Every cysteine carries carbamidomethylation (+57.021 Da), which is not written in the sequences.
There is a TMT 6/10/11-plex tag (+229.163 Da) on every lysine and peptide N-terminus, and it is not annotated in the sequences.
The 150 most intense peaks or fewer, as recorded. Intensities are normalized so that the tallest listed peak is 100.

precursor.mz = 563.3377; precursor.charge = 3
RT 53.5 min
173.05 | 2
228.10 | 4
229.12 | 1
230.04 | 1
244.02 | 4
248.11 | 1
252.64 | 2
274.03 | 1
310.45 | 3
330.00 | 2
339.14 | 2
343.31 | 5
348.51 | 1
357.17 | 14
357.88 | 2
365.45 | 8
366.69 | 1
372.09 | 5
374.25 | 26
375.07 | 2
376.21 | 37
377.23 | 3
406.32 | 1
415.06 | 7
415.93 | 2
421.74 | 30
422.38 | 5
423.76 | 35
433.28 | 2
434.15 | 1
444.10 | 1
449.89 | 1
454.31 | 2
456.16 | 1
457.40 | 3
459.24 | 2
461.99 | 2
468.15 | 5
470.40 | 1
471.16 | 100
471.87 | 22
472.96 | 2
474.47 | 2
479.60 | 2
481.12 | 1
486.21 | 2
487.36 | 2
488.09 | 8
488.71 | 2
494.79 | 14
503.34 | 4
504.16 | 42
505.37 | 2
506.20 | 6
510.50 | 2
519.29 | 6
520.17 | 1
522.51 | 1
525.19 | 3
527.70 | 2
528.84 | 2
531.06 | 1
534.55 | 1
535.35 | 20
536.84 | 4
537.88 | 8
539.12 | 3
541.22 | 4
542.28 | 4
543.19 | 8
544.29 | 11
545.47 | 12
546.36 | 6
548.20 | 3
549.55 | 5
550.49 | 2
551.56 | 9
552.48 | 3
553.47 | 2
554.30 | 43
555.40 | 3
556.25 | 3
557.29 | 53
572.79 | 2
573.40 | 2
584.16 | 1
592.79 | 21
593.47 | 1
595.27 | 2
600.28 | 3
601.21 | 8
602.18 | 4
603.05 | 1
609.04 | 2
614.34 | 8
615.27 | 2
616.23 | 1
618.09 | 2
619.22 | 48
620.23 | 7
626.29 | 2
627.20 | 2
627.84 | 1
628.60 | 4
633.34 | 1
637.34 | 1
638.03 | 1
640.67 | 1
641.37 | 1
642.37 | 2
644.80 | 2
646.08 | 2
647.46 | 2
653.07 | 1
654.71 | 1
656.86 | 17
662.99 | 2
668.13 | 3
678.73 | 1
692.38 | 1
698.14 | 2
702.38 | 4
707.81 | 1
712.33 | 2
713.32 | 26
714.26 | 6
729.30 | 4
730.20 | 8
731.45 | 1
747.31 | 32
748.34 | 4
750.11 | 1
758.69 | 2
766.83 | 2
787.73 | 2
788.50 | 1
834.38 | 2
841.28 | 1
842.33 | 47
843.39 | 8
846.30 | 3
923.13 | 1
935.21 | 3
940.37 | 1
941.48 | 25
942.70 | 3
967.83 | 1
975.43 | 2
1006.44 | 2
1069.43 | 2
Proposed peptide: TIVAVEVQDQK (99%)
Modified residues: only the fixed ones; Formula: C69[13C]8H132N16[15N]2O23; Share of listed intensity explained: 63%; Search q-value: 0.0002; Precursor neutral mass: 1686.991 Da; Order taken from the database: T1-V3
Peak assignments:
m/z 357.17: b5++
m/z 374.25: y4++
m/z 376.21: y1
m/z 377.23: y1 isotope
m/z 421.74: b6++
m/z 423.76: y5++
m/z 471.16: b7++
m/z 486.21: y2-H2O
m/z 504.16: y2
m/z 525.19: b3-H2O
m/z 535.35: b8++
m/z 537.88: y7++
m/z 543.19: b3
m/z 557.29: parent-H2O+++
m/z 592.79: b9++
m/z 601.21: y3-H2O
m/z 619.22: y3
m/z 620.23: y3 isotope
m/z 656.86: b10++
m/z 713.32: b5
m/z 714.26: b5 isotope
m/z 729.30: y4-H2O
m/z 730.20: y4-NH3
m/z 747.31: y4
m/z 748.34: y4 isotope
m/z 842.33: b6
m/z 843.39: b6 isotope
m/z 846.30: y5
m/z 941.48: b7
m/z 1069.43: b8

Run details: Biological source: Mus musculus. Digestion protease: trypsin. Fragmentation type: CID. Low-resolution MS/MS; allow 0.5 m/z on fragment masses.